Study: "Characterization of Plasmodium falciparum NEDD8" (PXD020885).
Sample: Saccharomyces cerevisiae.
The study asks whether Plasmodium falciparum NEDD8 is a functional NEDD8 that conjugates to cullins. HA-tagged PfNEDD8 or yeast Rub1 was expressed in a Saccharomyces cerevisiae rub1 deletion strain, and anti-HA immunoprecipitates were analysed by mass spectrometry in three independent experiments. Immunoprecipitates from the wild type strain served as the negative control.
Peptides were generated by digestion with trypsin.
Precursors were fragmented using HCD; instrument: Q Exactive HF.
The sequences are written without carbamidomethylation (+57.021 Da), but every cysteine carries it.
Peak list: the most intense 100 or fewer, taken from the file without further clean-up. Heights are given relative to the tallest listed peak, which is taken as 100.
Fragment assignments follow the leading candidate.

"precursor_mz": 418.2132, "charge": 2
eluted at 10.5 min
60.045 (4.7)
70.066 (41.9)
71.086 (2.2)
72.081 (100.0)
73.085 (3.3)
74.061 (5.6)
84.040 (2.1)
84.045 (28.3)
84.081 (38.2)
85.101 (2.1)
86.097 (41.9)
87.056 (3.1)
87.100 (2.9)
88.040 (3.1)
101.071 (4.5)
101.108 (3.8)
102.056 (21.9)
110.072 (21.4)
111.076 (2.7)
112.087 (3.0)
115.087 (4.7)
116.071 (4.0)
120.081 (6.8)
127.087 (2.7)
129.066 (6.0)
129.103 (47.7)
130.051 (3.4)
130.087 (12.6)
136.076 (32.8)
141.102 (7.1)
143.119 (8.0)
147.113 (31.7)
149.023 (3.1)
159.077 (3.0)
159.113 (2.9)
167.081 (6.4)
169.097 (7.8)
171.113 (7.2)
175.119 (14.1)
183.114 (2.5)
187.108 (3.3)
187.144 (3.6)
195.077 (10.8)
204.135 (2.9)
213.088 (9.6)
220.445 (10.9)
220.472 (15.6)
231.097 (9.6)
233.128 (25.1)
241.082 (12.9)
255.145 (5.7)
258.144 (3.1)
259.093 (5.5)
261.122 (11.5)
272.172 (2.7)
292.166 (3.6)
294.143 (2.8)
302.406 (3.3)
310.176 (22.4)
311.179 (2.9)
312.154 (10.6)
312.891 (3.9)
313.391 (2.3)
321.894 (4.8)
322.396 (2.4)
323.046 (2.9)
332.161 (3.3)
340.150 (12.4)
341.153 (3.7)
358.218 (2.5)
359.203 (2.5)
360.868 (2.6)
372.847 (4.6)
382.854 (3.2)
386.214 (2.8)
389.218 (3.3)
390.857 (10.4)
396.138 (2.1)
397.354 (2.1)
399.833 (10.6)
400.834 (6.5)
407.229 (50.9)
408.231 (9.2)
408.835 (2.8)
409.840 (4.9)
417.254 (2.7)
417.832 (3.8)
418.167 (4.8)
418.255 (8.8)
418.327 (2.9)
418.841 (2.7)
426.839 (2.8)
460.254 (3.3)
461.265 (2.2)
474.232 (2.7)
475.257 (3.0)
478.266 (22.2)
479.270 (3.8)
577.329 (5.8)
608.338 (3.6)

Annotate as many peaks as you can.
y1 (147.113); y2 (310.176); y3 (407.229); y4 (478.266); y5 (577.329); b2 (259.093); y1-H2O (129.103); y1-NH3 (130.087); y2-H2O (292.166); y3-H2O (389.218); y4-H2O (460.254); b2-H2O (241.082); b3-H2O (340.150); a1 (102.056); a2 (231.097); int AP-CO (141.102); int VA-CO (143.119); int AP (169.097); int VA (171.113); int PY-CO (233.128); int PY (261.122); int APY (332.161); P immonium (70.066); V immonium (72.081); E-H2O immonium (84.045); K-NH3 immonium (84.081); K immonium (101.108); Y immonium (136.076); V immonium 13C (73.085); y2 13C (311.179); b3-H2O 13C (341.153); y3 13C (408.231); y4 13C (479.270)

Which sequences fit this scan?
EEVAPYK (0.99)